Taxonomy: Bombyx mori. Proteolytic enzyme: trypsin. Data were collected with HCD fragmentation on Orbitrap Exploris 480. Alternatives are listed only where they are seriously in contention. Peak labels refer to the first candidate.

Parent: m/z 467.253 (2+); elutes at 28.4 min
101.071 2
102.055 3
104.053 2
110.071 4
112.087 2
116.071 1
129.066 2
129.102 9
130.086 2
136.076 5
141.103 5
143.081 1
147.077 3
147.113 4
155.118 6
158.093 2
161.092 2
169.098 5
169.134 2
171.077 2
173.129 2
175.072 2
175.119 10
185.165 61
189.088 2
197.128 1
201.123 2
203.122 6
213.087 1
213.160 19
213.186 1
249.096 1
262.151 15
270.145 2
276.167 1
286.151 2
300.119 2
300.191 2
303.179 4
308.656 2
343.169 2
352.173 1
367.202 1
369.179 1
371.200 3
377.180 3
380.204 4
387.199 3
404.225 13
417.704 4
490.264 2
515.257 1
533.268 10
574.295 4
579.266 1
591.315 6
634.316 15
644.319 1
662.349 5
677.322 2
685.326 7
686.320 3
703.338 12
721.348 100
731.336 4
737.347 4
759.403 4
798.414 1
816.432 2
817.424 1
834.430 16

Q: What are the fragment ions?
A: 721.348 y7; 185.165 a2; 213.160 b2; 834.430 y8; 634.316 y6; 404.225 y4; 703.338 y7-H2O; 175.119 y1; 533.268 y5; 303.179 y3; 102.055 imm(E); 387.199 y4-NH3; 286.151 y3-NH3; 201.123 int LS; 308.656 y6-H2O 2+; 158.093 y1-NH3; 129.066 int GA; 171.077 int ST-H2O; 300.191 b3; 189.088 int ST; 173.129 int LS-CO; 101.071 int GA-CO; 112.087 imm(R-NH3); 161.092 int ST-CO; 352.173 y7-H2O 2+; 515.257 y5-H2O

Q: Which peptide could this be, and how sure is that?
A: VLSTETGAR
Est. probability: 0.99

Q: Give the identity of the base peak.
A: At m/z 721.348: y7, corresponding to the last 7 residues (STETGAR), charge 1+.

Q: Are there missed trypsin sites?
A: None present.

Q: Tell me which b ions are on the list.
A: b2 and b3.

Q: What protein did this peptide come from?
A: Coatomer subunit alpha (100379186, A0A8R2M7A2), residues 582 to 590 (other genes whose proteins hold it: 1).